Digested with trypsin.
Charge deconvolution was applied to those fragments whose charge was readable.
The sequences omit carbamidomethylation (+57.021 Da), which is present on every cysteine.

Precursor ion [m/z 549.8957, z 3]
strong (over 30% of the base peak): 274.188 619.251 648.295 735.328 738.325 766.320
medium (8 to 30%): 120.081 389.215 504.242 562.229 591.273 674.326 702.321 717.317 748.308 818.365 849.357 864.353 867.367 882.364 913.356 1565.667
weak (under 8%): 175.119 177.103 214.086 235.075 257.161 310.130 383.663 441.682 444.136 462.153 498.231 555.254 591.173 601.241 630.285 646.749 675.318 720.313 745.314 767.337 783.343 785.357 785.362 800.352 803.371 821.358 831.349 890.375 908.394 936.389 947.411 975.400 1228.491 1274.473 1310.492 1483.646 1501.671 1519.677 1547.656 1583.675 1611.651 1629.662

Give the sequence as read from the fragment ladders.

The precursor m/z of 549.8957 at charge 3+ translates to a neutral mass of 1646.665 Da.

The y ladder begins at 19.018 (water plus a proton) and is read from the C-terminus:
y1 175.119: +156.101 = R
y2 274.188: +99.069 = V
y3 389.215: +115.027 = D
y4 504.242: +115.027 = D
y5 591.273: +87.031 = S
y6 648.295: +57.022 = G
y7 735.328: +87.033 = S
y8 882.364: +147.036 = M(+15.99)
From the last y ion to the whole peptide (MH+): 765.31 = a gap (residues unknown)

b series, reading in from the N-terminus, initial value a proton (1.007):
b 562.229: +561.222 = a gap (residues unknown)
b 619.251: +57.022 = G
b 766.320: +147.069 = F
b 913.356: +147.036 = M(+15.99)

From these steps alone: <561.222>GFM[Oxidation]SGSDDVR.

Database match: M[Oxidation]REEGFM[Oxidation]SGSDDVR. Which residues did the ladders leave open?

M[Oxidation]REE accounts for the 561.222 gap (calc. 561.222).
The peptide's calculated mass is 1646.666 Da.

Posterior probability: 99%
Explained peaks: F immonium (120.081), y(1) (175.119), int M[Oxidation]S (235.075), y(2)-17 (257.161), y(2) (274.188), b(5)^2 (310.130), b(6)^2 (383.663), y(3) (389.215), y(8)^2 (441.682), b(4)-64 (498.231), y(4) (504.242), b(5)-64 (555.254), b(4) (562.229), y(5) (591.273), b(5)-18 (601.241), b(5) (619.251), y(6)-18 (630.285), y(6) (648.295), b(6)-64 (702.321), y(7)-18 (717.317), y(7) (735.328), a(6) (738.325), b(6)-18 (748.308), b(6) (766.320), y(8)-64 (818.365), b(7)-64 (849.357), y(8)-18 (864.353), y(8) (882.364), b(7) (913.356), b(8)-64 (936.389), b(12)-64 (1310.492)